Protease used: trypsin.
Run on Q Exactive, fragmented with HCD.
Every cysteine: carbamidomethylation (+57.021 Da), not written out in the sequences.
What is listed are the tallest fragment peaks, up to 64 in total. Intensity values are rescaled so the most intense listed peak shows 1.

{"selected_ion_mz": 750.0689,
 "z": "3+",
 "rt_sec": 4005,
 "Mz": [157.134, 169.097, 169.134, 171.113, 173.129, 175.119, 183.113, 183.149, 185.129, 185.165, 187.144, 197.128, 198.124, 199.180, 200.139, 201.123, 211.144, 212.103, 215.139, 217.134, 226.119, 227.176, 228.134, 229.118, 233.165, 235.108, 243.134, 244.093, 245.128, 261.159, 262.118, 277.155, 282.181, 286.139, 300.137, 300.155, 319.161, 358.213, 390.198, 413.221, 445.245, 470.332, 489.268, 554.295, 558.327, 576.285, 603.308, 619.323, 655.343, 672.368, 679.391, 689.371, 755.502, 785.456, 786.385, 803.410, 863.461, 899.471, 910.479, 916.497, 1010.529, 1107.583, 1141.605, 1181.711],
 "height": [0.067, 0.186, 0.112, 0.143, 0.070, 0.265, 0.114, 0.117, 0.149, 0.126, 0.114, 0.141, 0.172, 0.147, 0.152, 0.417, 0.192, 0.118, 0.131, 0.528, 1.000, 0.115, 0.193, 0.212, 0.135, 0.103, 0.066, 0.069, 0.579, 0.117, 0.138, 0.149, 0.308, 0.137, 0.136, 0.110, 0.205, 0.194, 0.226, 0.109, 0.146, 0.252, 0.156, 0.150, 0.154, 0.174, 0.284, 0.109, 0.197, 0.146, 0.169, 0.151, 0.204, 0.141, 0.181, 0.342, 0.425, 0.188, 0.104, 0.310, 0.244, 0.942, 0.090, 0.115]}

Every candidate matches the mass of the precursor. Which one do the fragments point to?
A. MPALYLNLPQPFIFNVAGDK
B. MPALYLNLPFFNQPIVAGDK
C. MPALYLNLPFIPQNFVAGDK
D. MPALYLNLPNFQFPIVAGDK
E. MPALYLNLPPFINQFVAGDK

Answer: A

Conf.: confident
Peaks accounted for: 1107.583: y_10, 863.461: y_8, 803.410: b_7, 916.497: b_8, 282.181: internal PAL, 603.308: y_6, 1010.529: y_9, 390.198: y_4, 319.161: y_3, 358.213: internal PFI, 228.134: internal VAG, 899.471: b_8-17, 786.385: b_7-17, 576.285: b_5, 489.268: y_5, 558.327: internal PALYL, 689.371: b_6, 554.295: y_10^2, 445.245: internal PALY, 672.368: internal PALYLN, 300.137: b_3, 413.221: b_4, 619.323: internal PFIFN, 1141.605: b_10, 244.093: internal AGD